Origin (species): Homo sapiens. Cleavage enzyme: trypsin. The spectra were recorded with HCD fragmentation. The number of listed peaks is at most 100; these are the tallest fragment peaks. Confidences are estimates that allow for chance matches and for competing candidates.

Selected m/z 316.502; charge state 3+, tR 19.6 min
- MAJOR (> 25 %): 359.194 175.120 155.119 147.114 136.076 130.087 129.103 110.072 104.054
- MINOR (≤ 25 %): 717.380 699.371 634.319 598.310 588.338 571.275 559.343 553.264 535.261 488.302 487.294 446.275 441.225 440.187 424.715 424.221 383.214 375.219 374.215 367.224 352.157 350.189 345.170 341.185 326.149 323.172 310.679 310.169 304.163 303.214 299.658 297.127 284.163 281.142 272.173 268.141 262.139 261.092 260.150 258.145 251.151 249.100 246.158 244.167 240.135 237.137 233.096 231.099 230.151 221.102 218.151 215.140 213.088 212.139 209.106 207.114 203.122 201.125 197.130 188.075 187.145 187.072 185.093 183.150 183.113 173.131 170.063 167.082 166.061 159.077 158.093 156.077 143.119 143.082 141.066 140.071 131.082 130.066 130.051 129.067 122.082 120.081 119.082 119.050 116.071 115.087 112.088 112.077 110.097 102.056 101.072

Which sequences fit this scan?
* VMETKPDK	secure, 99%

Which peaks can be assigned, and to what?
102.056 [imm. E], 104.054 [imm. M], 129.103 [y1-H2O], 130.087 [y1-NH3], 147.114 [y1], 203.122 [a2], 262.139 [y2], 341.185 [y3-H2O], 350.189 [y6-H2O 2+], 359.194 [y3], 424.715 [y7 2+], 487.294 [y4], 588.338 [y5], 699.371 [y6-H2O], 717.380 [y6]

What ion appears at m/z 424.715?
The m/z 424.715 peak is y7 2+, meaning the last 7 residues (METKPDK), charge 2+.

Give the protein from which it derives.
Ubiquitin recognition factor in ER-associated degradation protein 1 (UFD1, Q92890), residues 171 to 178.

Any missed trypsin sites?
None present.

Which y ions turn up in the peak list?
y1, y2, y3, y4, y5, y6 and y7.